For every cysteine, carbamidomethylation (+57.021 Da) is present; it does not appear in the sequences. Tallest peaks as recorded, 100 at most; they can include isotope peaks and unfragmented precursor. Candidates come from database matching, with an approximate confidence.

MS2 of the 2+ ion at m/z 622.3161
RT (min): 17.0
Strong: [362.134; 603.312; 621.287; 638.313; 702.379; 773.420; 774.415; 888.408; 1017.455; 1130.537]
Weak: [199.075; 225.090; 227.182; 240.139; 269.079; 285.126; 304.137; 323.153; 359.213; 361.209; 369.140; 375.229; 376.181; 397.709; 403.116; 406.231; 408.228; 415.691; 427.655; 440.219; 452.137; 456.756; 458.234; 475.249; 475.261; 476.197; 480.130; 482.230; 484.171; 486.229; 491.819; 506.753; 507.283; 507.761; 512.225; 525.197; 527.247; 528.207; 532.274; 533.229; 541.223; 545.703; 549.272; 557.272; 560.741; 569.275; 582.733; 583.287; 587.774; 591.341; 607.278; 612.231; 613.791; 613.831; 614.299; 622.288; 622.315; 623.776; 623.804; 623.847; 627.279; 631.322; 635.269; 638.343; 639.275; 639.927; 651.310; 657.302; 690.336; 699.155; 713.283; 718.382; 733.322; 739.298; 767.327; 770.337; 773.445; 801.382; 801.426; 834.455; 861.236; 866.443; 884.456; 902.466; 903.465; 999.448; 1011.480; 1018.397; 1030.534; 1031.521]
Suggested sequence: IIESYYNVDK
Chance of being right: 99%
Other candidates: n/a
Mods: none | Calculated mass: 1242.6132 Da | Precursor error: +3.6 ppm | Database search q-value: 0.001 | Source protein: Rhoptry neck protein 3, putative (PBANKA_1464900, A0A509AVW7) | Species: Plasmodium berghei | Measured neutral mass: 1242.618 Da | Order taken from the database: V8-K10
Annotation: 361.209: y3, 475.249: y4, 638.313: y5, 801.382: y6, 888.408: y7, 1017.455: y8, 1130.537: y9, 999.448: y8-H2O, 622.315: precursor++, 528.207: int(SYYN)
Another precursor seems to contribute: LTQEAVADLER, charge 2, m/z 622.83; its peaks: 532.274: y4, 603.312: y5, 702.379: y6, 773.420: y7

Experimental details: The protease used was trypsin. MS/MS acquired on timsTOF Pro.